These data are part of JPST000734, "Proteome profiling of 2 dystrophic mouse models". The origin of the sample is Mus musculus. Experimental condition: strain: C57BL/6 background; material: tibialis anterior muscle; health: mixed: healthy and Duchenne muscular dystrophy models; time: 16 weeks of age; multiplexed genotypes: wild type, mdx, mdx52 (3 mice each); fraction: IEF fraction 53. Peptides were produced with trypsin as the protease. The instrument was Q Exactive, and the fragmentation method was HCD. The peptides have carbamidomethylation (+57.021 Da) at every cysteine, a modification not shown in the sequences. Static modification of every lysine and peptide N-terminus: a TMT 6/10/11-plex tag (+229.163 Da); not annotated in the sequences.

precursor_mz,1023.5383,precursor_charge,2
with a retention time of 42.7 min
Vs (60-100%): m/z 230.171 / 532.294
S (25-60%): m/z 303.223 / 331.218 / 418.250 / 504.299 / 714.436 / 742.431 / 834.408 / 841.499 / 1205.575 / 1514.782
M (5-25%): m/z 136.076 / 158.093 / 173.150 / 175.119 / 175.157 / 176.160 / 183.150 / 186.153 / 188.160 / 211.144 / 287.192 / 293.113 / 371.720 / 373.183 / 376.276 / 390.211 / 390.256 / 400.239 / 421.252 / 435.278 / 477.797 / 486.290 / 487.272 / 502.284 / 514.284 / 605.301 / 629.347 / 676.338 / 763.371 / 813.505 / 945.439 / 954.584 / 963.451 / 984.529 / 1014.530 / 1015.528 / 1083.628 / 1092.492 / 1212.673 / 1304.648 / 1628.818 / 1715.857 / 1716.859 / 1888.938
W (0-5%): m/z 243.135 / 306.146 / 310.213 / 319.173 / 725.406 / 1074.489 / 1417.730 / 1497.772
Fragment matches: 158.093 y1-NH3 | 175.119 y1 | 183.150 internal PL-CO | 211.144 internal PL | 230.171 intact tag | 243.135 internal LE | 303.223 a1 | 310.213 internal PLV | 319.173 y3 | 331.218 b1 | 373.183 y4-NH3 | 390.211 y4 | 390.256 a2 | 400.239 b2-H2O | 418.250 b2 | 504.299 a3 | 514.284 b3-H2O | 532.294 b3 | 605.301 y6 | 629.347 b4 | 676.338 y7 | 714.436 a5 | 725.406 b5-NH3 | 742.431 b5 | 763.371 y8 | 813.505 a6 | 834.408 y9 | 841.499 b6 | 945.439 y10-H2O | 954.584 b7 | 963.451 y10 | 1014.530 precursor-H2O++ | 1074.489 y11-H2O | 1083.628 b8 | 1092.492 y11 | 1205.575 y12 | 1212.673 b9 | 1304.648 y13 | 1417.730 y14 | 1514.782 y15 | 1628.818 y16 | 1715.857 y17 | 1716.859 y17 13C
Peptide: TSNPLVLEEASASQAGSR [very strong]
Mass error: +1.4 ppm | Bond coverage: 15 of 17 | Source protein: ATP-binding cassette sub-family F member 3 (Abcf3, Q8K268) | Residues: 145-162 | Neutral mass: 2045.062 Da